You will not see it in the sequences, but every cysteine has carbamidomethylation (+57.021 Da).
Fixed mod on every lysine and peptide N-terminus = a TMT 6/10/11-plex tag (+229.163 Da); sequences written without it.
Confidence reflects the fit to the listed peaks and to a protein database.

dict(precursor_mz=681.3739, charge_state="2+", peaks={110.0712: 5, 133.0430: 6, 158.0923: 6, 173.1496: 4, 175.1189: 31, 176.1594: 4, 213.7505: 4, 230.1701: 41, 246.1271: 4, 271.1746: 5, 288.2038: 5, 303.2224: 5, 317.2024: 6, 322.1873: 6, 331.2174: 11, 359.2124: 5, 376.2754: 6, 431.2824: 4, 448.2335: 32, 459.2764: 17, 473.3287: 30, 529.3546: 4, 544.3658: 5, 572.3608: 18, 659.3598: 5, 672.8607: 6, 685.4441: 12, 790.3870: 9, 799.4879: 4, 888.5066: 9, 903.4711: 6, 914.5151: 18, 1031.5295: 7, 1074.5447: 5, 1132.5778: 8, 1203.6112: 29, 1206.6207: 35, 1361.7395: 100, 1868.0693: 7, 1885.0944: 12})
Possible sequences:
1. TQILNDCLR (prob. 0.99)
PTMs: only the fixed ones
Formula: C54[13C]4H101N16[15N]O18S
Monoisotopic mass: 1360.7336 Da
Intensity explained: 66%
Bonds covered: 8 of 8
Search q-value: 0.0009
Protein: Dedicator of cytokinesis protein 9 (DOCK9, Q9BZ29)
Residues: 63-71
Residues the ladder does not order: none
Interpreted peaks: 175.12 y1, 288.20 y2, 448.23 y3, 790.39 y6, 903.47 y7, 1031.53 y8, 331.22 b1, 459.28 b2, 572.36 b3, 685.44 b4, 799.49 b5, 914.52 b6, 1074.54 b7, 158.09 y1-17, 271.17 y2-17, 303.22 a1, 431.28 a2, 544.37 a3, 672.86 prec-17^2, 1361.74 prec, 133.04 imm(C(cam)), 230.17 cleaved tag

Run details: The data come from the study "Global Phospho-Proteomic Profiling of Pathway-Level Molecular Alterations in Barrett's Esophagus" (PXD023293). The sample was obtained from Homo sapiens. Conditions of this sample: material: esophageal biopsy; multiplexed: Barrett's esophagus, paired adjacent normal and non-Barrett's control biopsies. enzyme=trypsin. The instrument used was Q Exactive HF-X. Note that fragments of known charge are reported as if singly charged.